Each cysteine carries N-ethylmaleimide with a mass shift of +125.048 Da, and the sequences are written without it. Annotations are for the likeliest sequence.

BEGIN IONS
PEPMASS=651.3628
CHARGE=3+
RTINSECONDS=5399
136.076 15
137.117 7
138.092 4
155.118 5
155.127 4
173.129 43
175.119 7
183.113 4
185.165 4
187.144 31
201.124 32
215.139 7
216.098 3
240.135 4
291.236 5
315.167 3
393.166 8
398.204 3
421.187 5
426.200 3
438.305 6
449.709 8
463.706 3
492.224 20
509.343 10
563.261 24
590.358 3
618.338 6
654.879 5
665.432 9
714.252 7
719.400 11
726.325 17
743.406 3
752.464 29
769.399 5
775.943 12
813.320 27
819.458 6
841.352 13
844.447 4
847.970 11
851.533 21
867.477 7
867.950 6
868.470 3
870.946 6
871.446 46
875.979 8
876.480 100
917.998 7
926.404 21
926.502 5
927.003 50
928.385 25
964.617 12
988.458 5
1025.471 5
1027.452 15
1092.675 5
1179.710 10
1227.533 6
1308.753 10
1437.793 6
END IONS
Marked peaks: 155.13: y1; 291.24: y2; 438.31: y3; 509.34: y4; 665.43: y6; 752.46: y7; 851.53: y8; 964.62: y9; 1092.68: y10; 1179.71: y11; 590.36: y11(2+); 1308.75: y12; 654.88: y12(2+); 1437.79: y13; 719.40: y13(2+); 775.94: y14(2+); 819.46: y15(2+); 847.97: y16(2+); 876.48: y17(2+); 927.00: y18(2+); 618.34: y18(3+); 201.12: b2; 315.17: b4; 988.46: b10; 137.12: y1-H2O; 867.48: y17-H2O(2+); 918.00: y18-H2O(2+); 183.11: b2-H2O; 240.14: b3-H2O; 173.13: a2; 216.10: int. SQ
Assignment: VTGGSLEESQLVSGVAFK[Label:13C(6)15N(2)]K[Label:13C(6)15N(2)]
Chance of being right: 0.99
Mods: a heavy SILAC label on K18 and a heavy SILAC label on K19
Precursor mass error: +3.5 ppm
Matched intensity: 55%
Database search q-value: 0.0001
Protein: T-complex protein 1 subunit eta (CCT7, Q9VHL2)
Position in protein: 199-217
Taxon: Drosophila melanogaster
Neutral mass: 1951.067 Da
Stretches of unproven order: G14-V15

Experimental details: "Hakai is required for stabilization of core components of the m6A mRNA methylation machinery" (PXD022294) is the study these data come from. Source organism: Drosophila melanogaster. Experimental condition: strain: S2R+; material: cells; silac mix: Hakai knockdown (heavy) vs lacZ control knockdown (light), forward. The sample was digested using trypsin. Precursors were fragmented using HCD; instrument: Q Exactive Plus.